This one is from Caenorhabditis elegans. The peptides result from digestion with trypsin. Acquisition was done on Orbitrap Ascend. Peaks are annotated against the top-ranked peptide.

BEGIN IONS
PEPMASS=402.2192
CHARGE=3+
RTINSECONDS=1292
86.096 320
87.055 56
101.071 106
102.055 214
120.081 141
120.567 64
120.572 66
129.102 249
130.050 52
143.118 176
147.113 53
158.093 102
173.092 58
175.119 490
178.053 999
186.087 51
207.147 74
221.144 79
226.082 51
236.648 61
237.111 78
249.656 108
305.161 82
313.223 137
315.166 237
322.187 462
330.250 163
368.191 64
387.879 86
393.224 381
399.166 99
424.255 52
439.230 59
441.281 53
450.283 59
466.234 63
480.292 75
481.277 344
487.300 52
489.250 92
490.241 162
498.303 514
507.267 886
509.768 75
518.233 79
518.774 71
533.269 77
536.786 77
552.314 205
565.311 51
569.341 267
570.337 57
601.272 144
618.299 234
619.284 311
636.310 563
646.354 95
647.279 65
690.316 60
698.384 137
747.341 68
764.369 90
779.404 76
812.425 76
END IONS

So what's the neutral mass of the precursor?
Applying (m/z − 1.00728) × 3 yields 1203.636 Da.

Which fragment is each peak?
- 86.096: immonium L/I
- 87.055: immonium N
- 101.071: immonium Q
- 102.055: immonium E
- 120.081: immonium F
- 158.093: y1-NH3
- 175.119: y1
- 186.087: int QG
- 221.144: b4 2+
- 249.656: b5 2+
- 305.161: y2-NH3
- 313.223: b3
- 322.187: y2
- 393.224: y3
- 424.255: b4-NH3
- 441.281: b4
- 480.292: b5-H2O
- 481.277: b5-NH3
- 490.241: y4-NH3
- 498.303: b5
- 507.267: y4
- 552.314: b6-NH3
- 569.341: b6
- 618.299: y5-H2O
- 619.284: y5-NH3
- 636.310: y5
- 690.316: y6-NH3
- 698.384: b7
- 747.341: y7-NH3
- 764.369: y7
- 812.425: b8

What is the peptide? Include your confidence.
KAIQGAENAFR, 99%